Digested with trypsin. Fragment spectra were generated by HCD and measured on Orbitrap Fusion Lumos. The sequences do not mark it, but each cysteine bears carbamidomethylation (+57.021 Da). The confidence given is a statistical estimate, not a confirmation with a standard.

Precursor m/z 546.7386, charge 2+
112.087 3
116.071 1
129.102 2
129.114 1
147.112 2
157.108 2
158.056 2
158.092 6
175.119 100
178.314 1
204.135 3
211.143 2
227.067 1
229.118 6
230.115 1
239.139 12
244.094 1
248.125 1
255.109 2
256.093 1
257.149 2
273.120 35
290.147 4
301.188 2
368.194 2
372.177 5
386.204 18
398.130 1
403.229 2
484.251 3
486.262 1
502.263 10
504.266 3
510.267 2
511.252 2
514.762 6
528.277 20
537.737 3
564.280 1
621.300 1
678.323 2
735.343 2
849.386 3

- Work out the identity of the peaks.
  147.112: y1, 204.135: y2, 564.280: y5, 621.300: y6, 678.323: y7, 735.343: y8, 849.386: y10, 244.094: b2, 129.102: y1-H2O, 227.067: b2-NH3, 398.130: b5-NH3, 273.120: a3, 537.737: precursor-H2O 2+

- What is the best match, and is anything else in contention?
  QDGGGGGSSWGK
Est. probability: 99%
Close rivals: n/a

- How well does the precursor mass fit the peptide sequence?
  Against the calculated m/z of 546.7389, the error is -0.5 ppm.